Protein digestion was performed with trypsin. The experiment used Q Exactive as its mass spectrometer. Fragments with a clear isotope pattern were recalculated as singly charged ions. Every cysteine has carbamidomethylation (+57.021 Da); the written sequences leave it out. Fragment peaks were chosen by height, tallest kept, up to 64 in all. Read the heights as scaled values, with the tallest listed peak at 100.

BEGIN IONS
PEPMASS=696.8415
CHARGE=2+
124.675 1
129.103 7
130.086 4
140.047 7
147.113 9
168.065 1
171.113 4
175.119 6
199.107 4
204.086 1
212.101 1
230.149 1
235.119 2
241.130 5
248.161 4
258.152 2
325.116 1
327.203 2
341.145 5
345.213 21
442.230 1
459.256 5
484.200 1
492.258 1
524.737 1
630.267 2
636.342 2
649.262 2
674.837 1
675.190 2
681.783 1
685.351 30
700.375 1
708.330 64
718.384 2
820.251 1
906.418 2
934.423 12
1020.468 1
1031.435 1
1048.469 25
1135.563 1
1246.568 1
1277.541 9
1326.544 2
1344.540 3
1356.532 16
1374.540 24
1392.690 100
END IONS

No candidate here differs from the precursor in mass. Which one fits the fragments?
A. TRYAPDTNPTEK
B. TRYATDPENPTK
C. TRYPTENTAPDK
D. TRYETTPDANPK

Answer: B

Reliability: secure, 99%
Fragment ions:
y1: 147.11
y2: 248.16
y3: 345.21
y4: 459.26
y6: 685.35
b4: 492.26
b6: 708.33
b8: 934.42
b9: 1048.47
b9 2+: 524.74
b11: 1246.57
y1-H2O: 129.10
y1-NH3: 130.09
y2-H2O: 230.15
y3-H2O: 327.20
y4-NH3: 442.23
b2-NH3: 241.13
b9-NH3: 1031.44
a9: 1020.47
int(PT-CO): 171.11
int(PT): 199.11
int(NP): 212.10
int(PEN): 341.15